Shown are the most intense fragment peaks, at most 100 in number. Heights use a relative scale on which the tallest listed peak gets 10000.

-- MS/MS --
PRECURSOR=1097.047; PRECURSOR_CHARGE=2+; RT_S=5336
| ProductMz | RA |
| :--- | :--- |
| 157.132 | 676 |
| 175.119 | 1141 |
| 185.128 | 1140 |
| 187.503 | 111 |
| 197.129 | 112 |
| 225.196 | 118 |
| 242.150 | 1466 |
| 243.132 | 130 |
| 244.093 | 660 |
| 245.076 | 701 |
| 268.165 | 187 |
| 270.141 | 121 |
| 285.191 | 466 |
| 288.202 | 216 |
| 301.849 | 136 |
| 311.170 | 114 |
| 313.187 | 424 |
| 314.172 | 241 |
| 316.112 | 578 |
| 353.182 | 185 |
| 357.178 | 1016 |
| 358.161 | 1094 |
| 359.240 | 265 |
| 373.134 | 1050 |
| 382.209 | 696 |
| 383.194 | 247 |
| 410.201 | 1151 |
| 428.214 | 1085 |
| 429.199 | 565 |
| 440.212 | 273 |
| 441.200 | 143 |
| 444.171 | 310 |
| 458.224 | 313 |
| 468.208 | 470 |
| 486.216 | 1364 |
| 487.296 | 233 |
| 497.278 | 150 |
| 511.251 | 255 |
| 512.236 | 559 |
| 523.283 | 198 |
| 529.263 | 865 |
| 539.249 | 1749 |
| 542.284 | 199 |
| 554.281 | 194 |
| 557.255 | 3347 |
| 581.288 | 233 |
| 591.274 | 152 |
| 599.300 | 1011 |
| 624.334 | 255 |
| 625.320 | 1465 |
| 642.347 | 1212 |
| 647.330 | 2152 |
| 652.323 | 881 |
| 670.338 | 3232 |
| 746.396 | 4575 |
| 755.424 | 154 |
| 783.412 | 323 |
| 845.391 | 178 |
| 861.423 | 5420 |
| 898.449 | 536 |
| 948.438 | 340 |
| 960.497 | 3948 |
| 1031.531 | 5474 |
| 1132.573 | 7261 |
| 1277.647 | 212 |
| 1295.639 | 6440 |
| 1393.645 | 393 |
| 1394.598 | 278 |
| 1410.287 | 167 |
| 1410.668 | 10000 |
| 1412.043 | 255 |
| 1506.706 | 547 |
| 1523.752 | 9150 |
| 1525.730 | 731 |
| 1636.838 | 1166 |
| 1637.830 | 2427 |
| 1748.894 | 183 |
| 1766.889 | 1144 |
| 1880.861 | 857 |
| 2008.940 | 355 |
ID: ALGADEIIDYTAVDVC(cam)QALR
ID confidence: 99%
Alternatives: none close
Mods: carbamidomethylation on C16; Intensity explained: 83%; Bonds covered: 18 of 19; Precursor neutral mass: 2192.079 Da
Annotated peaks:
| m/z | ion |
|---|---|
| 175.12 | y1 |
| 288.20 | y2 |
| 359.24 | y3 |
| 487.30 | y4 |
| 647.33 | y5 |
| 746.40 | y6 |
| 861.42 | y7 |
| 960.50 | y8 |
| 1031.53 | y9 |
| 1132.57 | y10 |
| 1295.64 | y11 |
| 1410.67 | y12 |
| 1523.75 | y13 |
| 1636.84 | y14 |
| 2008.94 | y18 |
| 185.13 | b2 |
| 242.15 | b3 |
| 313.19 | b4 |
| 428.21 | b5 |
| 557.26 | b6 |
| 670.34 | b7 |
| 898.45 | b9 |
| 1393.65 | y12-NH3 |
| 1506.71 | y13-NH3 |
| 410.20 | b5-H2O |
| 539.25 | b6-H2O |
| 652.32 | b7-H2O |
| 157.13 | a2 |
| 285.19 | a4 |
| 529.26 | a6 |
| 642.35 | a7 |
| 243.13 | internal EI |
| 244.09 | internal GAD |
| 245.08 | internal DE |
| 314.17 | internal VDV |
| 316.11 | internal ADE |
| 357.18 | internal LGAD |
| 358.16 | internal DEI |
| 373.13 | internal GADE |
| 429.20 | internal ADEI |

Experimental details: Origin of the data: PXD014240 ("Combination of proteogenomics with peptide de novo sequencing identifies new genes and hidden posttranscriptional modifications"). Species: Sordaria macrospora. The sample: strain: R19027 (wild type); genotype: wild type; genome: PRJNA391581; material: mycelium; time: 7 days; medium: BMM liquid medium; method: trypsin digestion, pH 8. The peptides come from proteins digested with trypsin.